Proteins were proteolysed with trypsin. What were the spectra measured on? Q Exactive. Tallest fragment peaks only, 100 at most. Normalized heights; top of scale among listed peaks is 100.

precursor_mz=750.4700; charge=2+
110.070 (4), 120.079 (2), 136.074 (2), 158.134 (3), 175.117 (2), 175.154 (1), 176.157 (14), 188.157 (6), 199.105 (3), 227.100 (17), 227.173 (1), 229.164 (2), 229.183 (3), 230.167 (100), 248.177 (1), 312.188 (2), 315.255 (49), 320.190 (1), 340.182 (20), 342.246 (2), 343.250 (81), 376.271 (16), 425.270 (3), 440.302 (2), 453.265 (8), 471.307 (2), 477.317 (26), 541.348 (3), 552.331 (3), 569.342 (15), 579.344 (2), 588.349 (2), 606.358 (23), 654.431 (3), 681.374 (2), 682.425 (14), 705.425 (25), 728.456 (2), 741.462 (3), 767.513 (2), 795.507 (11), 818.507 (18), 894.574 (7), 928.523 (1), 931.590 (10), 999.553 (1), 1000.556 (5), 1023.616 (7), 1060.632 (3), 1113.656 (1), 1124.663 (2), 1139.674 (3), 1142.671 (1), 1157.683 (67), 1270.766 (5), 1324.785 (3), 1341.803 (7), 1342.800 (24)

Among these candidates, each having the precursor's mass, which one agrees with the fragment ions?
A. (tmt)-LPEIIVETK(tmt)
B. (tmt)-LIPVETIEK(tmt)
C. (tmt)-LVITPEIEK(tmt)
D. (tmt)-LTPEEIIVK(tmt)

A, that is, (tmt)-LPEIIVETK(tmt).

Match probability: 0.99
Fragment matches:
230.167 → whole tag
343.250 → b_1
1157.683 → y_8
315.255 → a_1
477.317 → y_2
705.425 → y_4
606.358 → y_3
340.182 → PEI internal
818.507 → y_5
227.100 → PE internal
376.271 → y_1
569.342 → b_3
682.425 → b_4
795.507 → b_5
931.590 → y_6
453.265 → PEII internal
1023.616 → b_7
894.574 → b_6
654.431 → a_4
741.462 → prec-H2O++
199.105 → PE-CO internal
1139.674 → y_8-H2O
1060.632 → y_7
541.348 → a_3
552.331 → PEIIV internal
588.349 → y_3-H2O
767.513 → a_5
440.302 → b_2
1124.663 → b_8
681.374 → PEIIVE internal
579.344 → y_8++
227.173 → II internal